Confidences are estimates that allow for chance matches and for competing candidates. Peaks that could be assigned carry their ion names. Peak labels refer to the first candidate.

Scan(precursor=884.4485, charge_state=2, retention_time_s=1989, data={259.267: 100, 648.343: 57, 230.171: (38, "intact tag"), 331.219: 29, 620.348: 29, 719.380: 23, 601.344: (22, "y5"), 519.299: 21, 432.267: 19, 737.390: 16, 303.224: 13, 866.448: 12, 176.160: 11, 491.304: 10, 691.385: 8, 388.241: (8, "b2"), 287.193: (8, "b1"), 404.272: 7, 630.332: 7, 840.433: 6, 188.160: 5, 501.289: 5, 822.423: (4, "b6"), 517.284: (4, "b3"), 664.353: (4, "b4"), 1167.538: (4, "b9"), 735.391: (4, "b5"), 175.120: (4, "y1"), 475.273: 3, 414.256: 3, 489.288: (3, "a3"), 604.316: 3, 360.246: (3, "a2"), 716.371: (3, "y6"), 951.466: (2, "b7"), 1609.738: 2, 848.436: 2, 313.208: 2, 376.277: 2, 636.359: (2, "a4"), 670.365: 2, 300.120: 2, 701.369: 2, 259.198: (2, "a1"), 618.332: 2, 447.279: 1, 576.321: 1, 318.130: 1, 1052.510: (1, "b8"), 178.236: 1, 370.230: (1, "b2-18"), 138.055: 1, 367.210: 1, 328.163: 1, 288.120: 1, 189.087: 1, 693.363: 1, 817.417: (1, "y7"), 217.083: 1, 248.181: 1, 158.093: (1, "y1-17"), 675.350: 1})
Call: [TMT6plex]-GTEFASETDAQQVR
Confidence in the match: fairly high, 90%
Modified residues: a TMT 6/10/11-plex tag on the N-terminus
Theoretical neutral mass: 1766.8638 Da
Bond coverage: 10 of 13
Neutral mass: 1766.882 Da
Specificity: one end was not made by the enzyme
Residues the ladder does not order: A10-V13

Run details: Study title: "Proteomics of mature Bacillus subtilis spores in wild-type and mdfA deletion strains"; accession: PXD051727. The sample was taken from Bacillus subtilis PY79. Sample conditions: strain: PY79; material: mature spores; extract: high pH reversed-phase peptide fraction; fraction: 1. The peptides result from digestion with trypsin. Analysis was carried out on Orbitrap Fusion.